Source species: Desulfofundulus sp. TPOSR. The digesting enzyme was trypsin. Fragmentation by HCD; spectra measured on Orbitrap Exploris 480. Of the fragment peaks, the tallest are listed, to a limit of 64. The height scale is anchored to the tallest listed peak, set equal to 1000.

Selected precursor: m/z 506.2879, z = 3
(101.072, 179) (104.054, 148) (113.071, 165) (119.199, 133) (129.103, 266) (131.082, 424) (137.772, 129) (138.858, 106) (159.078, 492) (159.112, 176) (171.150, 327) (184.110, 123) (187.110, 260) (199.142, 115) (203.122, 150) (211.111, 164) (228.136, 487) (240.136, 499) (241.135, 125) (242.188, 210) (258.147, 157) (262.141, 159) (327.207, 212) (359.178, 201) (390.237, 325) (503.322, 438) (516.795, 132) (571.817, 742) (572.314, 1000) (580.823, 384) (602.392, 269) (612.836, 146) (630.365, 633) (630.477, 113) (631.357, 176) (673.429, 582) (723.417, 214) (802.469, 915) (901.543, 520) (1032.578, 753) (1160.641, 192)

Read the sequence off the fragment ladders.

From precursor m/z 506.2879 and charge 3+, the neutral mass comes to 1515.842 Da.

Here is the y series, read from the C-terminus and starting from water plus a proton (19.018):
y2 262.141: +243.123 = a gap (could be D + K, or R + S, in either order)
y3 390.237: +128.096 = K
y4 503.322: +113.085 = L/I
y5 602.392: +99.070 = V
y6 673.429: +71.037 = A
y7 802.469: +129.040 = E
y8 901.543: +99.074 = V
y9 1032.578: +131.035 = M
y10 1160.641: +128.063 = Q
From the last y ion to the intact peptide (MH+): 356.21 = a stretch of undetermined residues

Start at 1.007 (a proton) and follow the b series from the N-terminus:
b2 159.078: +158.071 = a gap (could be A + S, or G + T, in either order)
b3 258.147: +99.069 = V

Across the two ladders, b 258.147 to the complement of y 1160.641: 99.07 = V

What the steps support is <gap 158.071>VVQMVEAVLK<gap 243.123>; they leave the rest open. I and L are not distinguished.

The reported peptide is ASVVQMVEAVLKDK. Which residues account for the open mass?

- AS: calculated 158.069, observed 158.071
- DK: calculated 243.122, observed 243.123
Calculated mass 1515.833 Da; observed 1515.842 Da.

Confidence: very high
Ion assignments: 262.141: y2; 390.237: y3; 503.322: y4; 602.392: y5; 673.429: y6; 802.469: y7; 901.543: y8; 1032.578: y9; 516.795: y9^2+; 1160.641: y10; 580.823: y10^2+; 630.365: y11^2+; 723.417: y13^2+; 159.078: b2; 258.147: b3; 129.103: y1-H2O; 187.110: y3-NH3^2+; 571.817: y10-H2O^2+; 572.314: y10-NH3^2+; 240.136: b3-H2O; 131.082: a2; 228.136: int VQ; 242.188: int LK; 327.207: int VVQ; 359.178: int VQM; 101.072: Imm-Q; 104.054: Imm-M